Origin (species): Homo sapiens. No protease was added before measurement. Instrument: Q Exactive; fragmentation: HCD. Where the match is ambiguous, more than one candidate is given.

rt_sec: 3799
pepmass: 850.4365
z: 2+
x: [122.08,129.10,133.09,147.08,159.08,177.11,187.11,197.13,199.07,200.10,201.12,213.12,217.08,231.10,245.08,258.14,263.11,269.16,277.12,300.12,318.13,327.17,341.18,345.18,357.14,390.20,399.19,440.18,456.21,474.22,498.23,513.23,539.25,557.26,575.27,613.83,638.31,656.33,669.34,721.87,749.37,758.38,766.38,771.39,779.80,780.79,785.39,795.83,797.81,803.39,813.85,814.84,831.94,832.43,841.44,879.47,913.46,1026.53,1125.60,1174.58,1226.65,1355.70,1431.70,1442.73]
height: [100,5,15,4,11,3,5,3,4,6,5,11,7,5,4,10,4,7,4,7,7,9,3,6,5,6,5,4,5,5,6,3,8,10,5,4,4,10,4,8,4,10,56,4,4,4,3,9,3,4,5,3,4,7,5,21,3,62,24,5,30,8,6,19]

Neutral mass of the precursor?
1698.858 Da; that is (m/z − 1.00728) times 2.

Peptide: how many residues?
A total of 15 residues.

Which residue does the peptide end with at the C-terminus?
L/I, that is, leucine or isoleucine.

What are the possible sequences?
1) TGVSETVFLPREDHL: 0.99

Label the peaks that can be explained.
y_2 = 269.16 | y_4 = 513.23 | y_6 = 766.38 | y_7 = 879.47 | y_8 = 1026.53 | y_9 = 1125.60 | y_10 = 1226.65 | y_10++ = 613.83 | y_11 = 1355.70 | y_12 = 1442.73 | y_12++ = 721.87 | b_2 = 159.08 | b_3 = 258.14 | b_4 = 345.18 | b_5 = 474.22 | b_6 = 575.27 | b_13 = 1431.70 | b_4-H2O = 327.17 | b_5-H2O = 456.21 | b_6-H2O = 557.26 | b_7-H2O = 656.33 | b_8-H2O = 803.39 | precursor-H2O++ = 841.44 | int VS = 187.11 | int SE-H2O = 199.07 | int TV = 201.12 | int SE = 217.08 | int ET = 231.10 | int ED = 245.08 | int SET-H2O = 300.12 | int SET = 318.13 | int PRED = 498.23

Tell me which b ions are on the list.
b2, b3, b4, b5, b6 and b13.

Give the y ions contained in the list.
y2, y4, y6, y7, y8, y9, y10, y11 and y12.

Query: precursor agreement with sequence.
The calculated m/z comes out at 850.4361, for an error of +0.4 ppm.

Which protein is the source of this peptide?
HLA class II histocompatibility antigen, DR alpha chain (HLA-DRA, P01903), residues 155 to 169.